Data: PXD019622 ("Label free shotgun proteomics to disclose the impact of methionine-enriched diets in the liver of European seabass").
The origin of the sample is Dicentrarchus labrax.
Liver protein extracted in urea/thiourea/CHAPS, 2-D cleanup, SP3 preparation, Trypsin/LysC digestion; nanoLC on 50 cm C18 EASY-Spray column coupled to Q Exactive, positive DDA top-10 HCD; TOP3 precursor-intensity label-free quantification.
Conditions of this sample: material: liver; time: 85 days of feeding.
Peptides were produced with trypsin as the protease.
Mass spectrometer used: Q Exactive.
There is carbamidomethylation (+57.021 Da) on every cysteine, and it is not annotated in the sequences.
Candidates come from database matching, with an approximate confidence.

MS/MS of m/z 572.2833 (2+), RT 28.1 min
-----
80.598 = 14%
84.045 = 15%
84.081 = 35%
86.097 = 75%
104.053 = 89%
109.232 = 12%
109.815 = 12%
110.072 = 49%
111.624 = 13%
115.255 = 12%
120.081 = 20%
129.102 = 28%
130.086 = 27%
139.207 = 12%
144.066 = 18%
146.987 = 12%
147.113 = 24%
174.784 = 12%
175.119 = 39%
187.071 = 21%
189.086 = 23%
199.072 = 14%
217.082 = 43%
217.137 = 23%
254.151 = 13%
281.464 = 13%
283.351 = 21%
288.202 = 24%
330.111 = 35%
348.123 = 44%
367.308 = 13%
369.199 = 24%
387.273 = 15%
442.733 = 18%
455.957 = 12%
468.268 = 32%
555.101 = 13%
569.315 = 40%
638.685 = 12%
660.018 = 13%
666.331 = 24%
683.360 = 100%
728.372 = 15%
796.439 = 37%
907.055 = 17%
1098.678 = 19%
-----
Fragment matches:
175.119: y1
369.199: y3
468.268: y4
569.315: y5
683.360: y6
796.439: y7
217.082: b2
348.123: b3
666.331: y6-NH3
199.072: b2-H2O
330.111: b3-H2O
189.086: a2
86.097: immonium L/I
104.053: immonium M
110.072: immonium H
Proposed peptide: DTMINTVGHR
How sure: 0.99
PTMs: none | Chemical formula: C46H78N16O16S | Calculated mass: 1142.5502 Da | Matched intensity: 56% | Bond coverage: 7 of 9 | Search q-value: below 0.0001 | Source protein: Enoyl-CoA delta isomerase 1, mitochondrial (eci1, A0A8C4HH04) | Residues: 190-199 | Protein's organism: Dicentrarchus labrax | Measured neutral mass: 1142.552 Da | Residues whose order the peaks leave open: D1-T2, G8-H9